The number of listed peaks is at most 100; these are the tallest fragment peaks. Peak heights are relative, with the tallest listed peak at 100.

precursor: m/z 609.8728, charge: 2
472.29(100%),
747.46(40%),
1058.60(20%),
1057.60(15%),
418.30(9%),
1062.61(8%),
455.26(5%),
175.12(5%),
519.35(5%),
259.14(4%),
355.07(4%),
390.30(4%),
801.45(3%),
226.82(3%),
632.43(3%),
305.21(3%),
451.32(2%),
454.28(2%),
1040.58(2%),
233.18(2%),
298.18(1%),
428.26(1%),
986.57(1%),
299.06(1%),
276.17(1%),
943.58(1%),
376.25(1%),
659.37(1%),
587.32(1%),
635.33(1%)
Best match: [TMTpro]-ITIDPVTR, 0.99
Modifications: a TMTpro tag on the N-terminus
Calculated mass: 1217.7304 Da
Explained intensity: 75%
Order taken from the database: P5-V6
Peak labels: 175.12 = y1, 259.14 = y2-NH3, 276.17 = y2, 298.18 = internal-PVT, 305.21 = whole tag, 390.30 = a1, 418.30 = b1, 454.28 = y4-H2O, 455.26 = y4-NH3, 472.29 = y4, 519.35 = b2, 587.32 = y5, 632.43 = b3, 747.46 = b4, 801.45 = y7, 943.58 = b6

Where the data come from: Cleavage enzyme: trypsin. Note that the instrument was Orbitrap Fusion Lumos.